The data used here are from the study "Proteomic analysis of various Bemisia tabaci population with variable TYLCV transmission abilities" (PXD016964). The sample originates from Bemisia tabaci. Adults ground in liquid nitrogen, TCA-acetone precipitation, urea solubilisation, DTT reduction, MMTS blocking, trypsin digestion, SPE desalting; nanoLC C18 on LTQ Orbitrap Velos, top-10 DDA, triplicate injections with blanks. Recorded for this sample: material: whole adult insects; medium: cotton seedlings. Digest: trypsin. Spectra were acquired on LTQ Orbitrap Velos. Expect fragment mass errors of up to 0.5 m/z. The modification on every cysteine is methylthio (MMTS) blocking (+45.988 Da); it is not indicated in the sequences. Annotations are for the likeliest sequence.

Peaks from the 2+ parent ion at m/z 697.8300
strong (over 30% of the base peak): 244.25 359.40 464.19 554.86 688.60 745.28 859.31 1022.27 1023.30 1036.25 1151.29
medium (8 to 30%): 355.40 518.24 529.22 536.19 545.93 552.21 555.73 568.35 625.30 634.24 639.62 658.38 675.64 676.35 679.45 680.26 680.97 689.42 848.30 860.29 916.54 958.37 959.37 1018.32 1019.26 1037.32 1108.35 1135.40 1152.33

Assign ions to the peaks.
244.25 is y2, 359.40 is y3, 529.22 is y5, 658.38 is y6, 745.28 is y7, 859.31 is y8, 1022.27 is y9, 1135.40 is y10, 568.35 is y10^2+, 536.19 is b5, 1036.25 is b10, 1151.29 is b11, 518.24 is b5-18, 848.30 is b8-18, 1018.32 is b10-18, 1019.26 is b10-17, 688.60 is precursor-18^2+, 860.29 is y8 M+1, 1023.30 is y9 M+1, 1037.32 is b10 M+1, 1152.33 is b11 M+1

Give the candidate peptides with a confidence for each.
DGSIYNSEGIDPK
P(correct): 0.90

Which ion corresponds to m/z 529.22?
m/z 529.22, ion y5, the last 5 residues (GIDPK), charge 1+.